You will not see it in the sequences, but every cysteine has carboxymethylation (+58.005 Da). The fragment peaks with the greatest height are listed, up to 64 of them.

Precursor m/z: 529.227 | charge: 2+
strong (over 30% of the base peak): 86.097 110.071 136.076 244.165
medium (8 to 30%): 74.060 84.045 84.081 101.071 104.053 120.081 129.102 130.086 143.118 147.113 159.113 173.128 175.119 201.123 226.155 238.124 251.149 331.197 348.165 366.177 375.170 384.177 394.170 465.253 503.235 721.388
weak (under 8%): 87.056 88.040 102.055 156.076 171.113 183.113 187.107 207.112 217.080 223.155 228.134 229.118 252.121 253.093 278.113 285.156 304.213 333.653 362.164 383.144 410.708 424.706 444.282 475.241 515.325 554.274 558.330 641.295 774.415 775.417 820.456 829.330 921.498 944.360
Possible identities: {"LDNCTMFR": "almost certain"}
Monoisotopic mass: 1056.4369 Da | Matched intensity: 24% | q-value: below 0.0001 | Observed mass: 1056.439 Da | Stretches of unproven order: N3-C4, T5-F7
Ions assigned: 74.060 is immonium T, 86.097 is immonium L/I, 87.056 is immonium N, 88.040 is immonium D, 104.053 is immonium M, 120.081 is immonium F, 175.119 is y1, 201.123 is a2, 229.118 is b2, 554.274 is y4, 829.330 is y6, 944.360 is y7
Likely interfering peptide: HLDHYTVYNLSPK, 3+, precursor 529.60. Ions: 147.113 is y1, 244.165 is y2, 251.149 is b2, 331.197 is y3, 366.177 is b3, 444.282 is y4, 503.235 is b4, 721.388 is y6, 820.456 is y7, 921.498 is y8

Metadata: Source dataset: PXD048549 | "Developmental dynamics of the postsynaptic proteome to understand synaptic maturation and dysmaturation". The study covers Callithrix jacchus and Mus musculus. The sample: health: normal; time: adult; extract: postsynaptic density fraction. Cleaved with trypsin. Fragmentation was carried out by HCD, with Q Exactive HF-X as the instrument.